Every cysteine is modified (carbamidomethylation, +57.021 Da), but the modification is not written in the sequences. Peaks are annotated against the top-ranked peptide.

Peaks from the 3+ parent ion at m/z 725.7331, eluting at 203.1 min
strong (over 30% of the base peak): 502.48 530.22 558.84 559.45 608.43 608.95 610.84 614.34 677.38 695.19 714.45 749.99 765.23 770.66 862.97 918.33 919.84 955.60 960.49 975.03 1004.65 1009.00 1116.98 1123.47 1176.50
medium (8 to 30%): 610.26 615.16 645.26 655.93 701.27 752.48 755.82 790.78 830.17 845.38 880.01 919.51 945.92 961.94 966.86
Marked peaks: 614.34 -> y4, 701.27 -> y5, 845.38 -> y7, 960.49 -> y8, 530.22 -> y9(2+), 918.33 -> y16(2+), 975.03 -> y17(2+), 502.48 -> b9(2+), 558.84 -> b10(2+), 608.43 -> b11(2+), 862.97 -> b16(2+), 919.84 -> b17(2+)
Plausible peptides:
  VQIPQNPLILVDGSSYLYR [0.90]
Modified residues: none; Chemical formula: C100H159N25O29; Calculated monoisotopic mass: 2174.1736 Da; Share of listed intensity explained: 34%; Protein match: DNA polymerase I (polA, P00582); Residues: 2-20

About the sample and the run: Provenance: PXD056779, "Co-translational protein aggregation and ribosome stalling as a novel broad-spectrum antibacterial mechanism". Sample: Escherichia coli. Conditions of this sample: material: cells. The peptides come from proteins digested with trypsin. The instrument in this experiment was LTQ Orbitrap Elite. Fragments were measured at unit resolution, so match them within 0.5 m/z.